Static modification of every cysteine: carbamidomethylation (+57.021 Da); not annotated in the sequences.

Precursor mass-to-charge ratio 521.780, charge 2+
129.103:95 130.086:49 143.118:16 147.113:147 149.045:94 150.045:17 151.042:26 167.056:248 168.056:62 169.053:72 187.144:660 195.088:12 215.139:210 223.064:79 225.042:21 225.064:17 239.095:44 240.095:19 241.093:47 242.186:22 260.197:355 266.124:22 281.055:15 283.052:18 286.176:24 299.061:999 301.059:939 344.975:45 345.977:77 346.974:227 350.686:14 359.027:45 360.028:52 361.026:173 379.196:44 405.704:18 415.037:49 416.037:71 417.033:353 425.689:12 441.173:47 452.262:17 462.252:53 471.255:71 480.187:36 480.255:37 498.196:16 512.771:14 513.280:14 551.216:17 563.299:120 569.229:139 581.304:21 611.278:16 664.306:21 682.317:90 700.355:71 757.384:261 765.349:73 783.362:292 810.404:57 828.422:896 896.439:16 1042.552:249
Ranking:
* TLAGHTSDLK (prob. 99%)
Modified residues: none
Calculated mass: 1041.5455 Da
Protein match: Ferritin light chain (Fer2LCH, A0A7E5WUT2)
Position in protein: 196-205
Species: Trichoplusia ni
Neutral mass: 1041.545 Da
Stretches of unproven order: S7-D8
Peak identities:
y8 828.422
a2 187.144
y2 260.197
b8 783.362
y7 757.384
prec 1042.552
b2 215.139
y1 147.113
y5 563.299
y1-18 129.103
b8-18 765.349
y6 700.355
y9^2 471.255
y8-18 810.404
y4 462.252
y1-17 130.086
int HTSD 441.173
y7^2 379.196
b5 480.255
b3 286.176
y2-18 242.186
int AGH 266.124
b6 581.304
y8-18^2 405.704
a5 452.262
b9 896.439
prec-18^2 512.771
y6^2 350.686
int GH 195.088

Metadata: The study covers Spodoptera frugiperda and Trichoplusia ni. Sample details: strain: High Five; material: cells; extract: tryptic peptides, high pH reversed-phase prefractionated; method: MaxQuant Andromeda peak list, HCD FTMS. Enzyme used for proteolysis: trypsin. Peaks come from MaxQuant's processed lists, in which most multiply charged fragments are given as 1+.